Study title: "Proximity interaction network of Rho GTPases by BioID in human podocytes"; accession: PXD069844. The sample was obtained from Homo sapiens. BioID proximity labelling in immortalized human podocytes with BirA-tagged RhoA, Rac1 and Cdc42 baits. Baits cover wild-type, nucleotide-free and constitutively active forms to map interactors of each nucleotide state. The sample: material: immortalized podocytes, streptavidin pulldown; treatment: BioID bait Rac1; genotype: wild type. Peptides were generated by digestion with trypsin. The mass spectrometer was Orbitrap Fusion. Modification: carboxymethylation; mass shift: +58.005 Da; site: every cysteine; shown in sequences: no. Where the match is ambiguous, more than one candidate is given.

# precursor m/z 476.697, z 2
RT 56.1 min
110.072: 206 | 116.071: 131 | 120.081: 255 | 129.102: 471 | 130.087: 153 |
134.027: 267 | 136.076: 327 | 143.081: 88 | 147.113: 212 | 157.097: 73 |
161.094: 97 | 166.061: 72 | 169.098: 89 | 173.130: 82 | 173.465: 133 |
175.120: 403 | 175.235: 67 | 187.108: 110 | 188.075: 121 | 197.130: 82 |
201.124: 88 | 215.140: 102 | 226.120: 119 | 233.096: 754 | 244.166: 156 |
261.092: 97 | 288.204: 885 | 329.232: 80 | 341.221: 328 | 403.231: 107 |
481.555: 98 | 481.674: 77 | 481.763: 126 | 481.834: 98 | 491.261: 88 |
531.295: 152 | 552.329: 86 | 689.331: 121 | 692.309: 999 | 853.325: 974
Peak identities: 175.120: y1, 288.204: y2, 403.231: y3, 531.295: y4, 692.309: y5, 853.325: y6, 261.092: b2, 233.096: a2
Top hit: VCCQDIR
Confidence: near certain
Close rivals: none
Modified residues: only the fixed ones
Theoretical neutral mass: 951.3790 Da
Matched intensity: 49%
Bond coverage: 6 of 6
Source protein: pre-rRNA 2'-O-ribose RNA methyltransferase FTSJ3 (FTSJ3, Q8IY81)
Protein positions: 292-298
Neutral mass: 951.379 Da
Order not shown by the fragments: none